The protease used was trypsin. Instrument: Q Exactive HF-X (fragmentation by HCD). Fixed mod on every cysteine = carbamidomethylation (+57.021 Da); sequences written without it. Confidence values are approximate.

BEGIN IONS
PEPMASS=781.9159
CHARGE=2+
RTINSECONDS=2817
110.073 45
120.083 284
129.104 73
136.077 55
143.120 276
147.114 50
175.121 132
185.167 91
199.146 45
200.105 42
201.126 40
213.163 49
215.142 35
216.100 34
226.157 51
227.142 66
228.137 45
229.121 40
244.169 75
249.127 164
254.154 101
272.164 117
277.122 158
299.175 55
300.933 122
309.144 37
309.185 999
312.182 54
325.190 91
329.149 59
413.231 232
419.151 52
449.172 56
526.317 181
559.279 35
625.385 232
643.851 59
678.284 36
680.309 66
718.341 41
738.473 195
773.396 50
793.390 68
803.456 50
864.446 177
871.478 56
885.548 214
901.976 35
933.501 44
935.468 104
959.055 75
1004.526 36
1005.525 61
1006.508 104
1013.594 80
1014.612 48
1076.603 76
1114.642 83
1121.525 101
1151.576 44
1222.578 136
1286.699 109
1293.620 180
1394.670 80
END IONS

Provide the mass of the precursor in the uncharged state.
1561.817 Da, from (m/z − 1.00728) × 2.

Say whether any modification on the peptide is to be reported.
None.

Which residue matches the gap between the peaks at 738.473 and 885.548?
The peaks are 147.075 apart, matching phenylalanine (F) with residue mass 147.068.

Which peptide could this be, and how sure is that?
FEGDTQFIVITHR
Confidence: confident

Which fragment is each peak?
110.073	immonium H
120.083	immonium F
175.121	y1
249.127	a2
277.122	b2
312.182	y2
413.231	y3
449.172	b4
526.317	y4
625.385	y5
643.851	y11++
678.284	b6
738.473	y6
773.396	precursor-NH3++
885.548	y7
1013.594	y8
1114.642	y9
1286.699	y11

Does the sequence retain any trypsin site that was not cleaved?
None.